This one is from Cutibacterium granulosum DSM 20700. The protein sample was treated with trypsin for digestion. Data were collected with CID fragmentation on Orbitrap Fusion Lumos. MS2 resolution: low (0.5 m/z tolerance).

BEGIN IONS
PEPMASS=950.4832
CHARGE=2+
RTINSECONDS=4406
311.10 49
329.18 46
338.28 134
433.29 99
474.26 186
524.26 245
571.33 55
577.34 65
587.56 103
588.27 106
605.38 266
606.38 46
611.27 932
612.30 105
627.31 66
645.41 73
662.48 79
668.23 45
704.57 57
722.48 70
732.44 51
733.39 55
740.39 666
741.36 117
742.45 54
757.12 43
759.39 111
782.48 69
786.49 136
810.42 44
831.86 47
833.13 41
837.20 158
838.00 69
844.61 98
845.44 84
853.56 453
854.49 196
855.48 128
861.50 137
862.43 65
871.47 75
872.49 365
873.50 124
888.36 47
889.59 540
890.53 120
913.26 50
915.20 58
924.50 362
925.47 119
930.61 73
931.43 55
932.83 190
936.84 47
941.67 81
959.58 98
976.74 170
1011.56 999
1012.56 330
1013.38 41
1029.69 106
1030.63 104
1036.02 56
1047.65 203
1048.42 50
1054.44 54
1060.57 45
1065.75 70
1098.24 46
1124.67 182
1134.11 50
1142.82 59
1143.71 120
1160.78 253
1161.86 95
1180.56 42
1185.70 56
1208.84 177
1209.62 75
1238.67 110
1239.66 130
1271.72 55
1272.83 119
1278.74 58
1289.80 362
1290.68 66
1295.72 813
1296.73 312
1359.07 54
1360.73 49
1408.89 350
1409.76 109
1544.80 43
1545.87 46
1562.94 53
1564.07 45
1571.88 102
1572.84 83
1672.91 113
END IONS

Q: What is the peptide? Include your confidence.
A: NITYLGNLSALESWYR [confident, 99%]

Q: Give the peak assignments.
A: 1011.56 = y8 | 611.27 = y4 | 1295.72 = y11 | 740.39 = y5 | 889.59 = b8 | 853.56 = y6 | 924.50 = y7 | 1289.80 = b12 | 1408.89 = y12 | 1012.56 = y8 13C | 1296.73 = y11 13C | 605.38 = b5 | 1160.78 = b11 | 524.26 = y3 | 1047.65 = b10 | 854.49 = y6 13C | 474.26 = b4-H2O | 1124.67 = y9 | 976.74 = b9 | 837.20 = y14++ | 786.49 = y13++ | 338.28 = y2 | 890.53 = b8 13C | 1143.71 = b11-NH3 | 925.47 = y7 13C | 1272.83 = b12-NH3 | 741.36 = y5 13C | 1672.91 = y14 | 759.39 = b7-NH3 | 1238.67 = y10 | 1409.76 = y12 13C | 588.27 = b5-NH3 | 1029.69 = b10-H2O | 612.30 = y4 13C | 587.56 = b5-H2O | 1571.88 = y13 | 959.58 = b9-NH3 | 1161.86 = b11 13C | 1572.84 = y13 13C | 941.67 = precursor-H2O++ | 662.48 = b6 | 871.47 = b8-H2O | 645.41 = b6-NH3 | 722.48 = y5-H2O | 1290.68 = b12 13C | 577.34 = a5 | 1142.82 = b11-H2O | 1278.74 = y11-NH3 | 1271.72 = b12-H2O | 1562.94 = b14 | 606.38 = b5 13C | 1545.87 = b14-NH3 | 329.18 = b3 | 1564.07 = b14 13C | 1544.80 = b14-H2O

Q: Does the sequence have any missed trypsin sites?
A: There are none.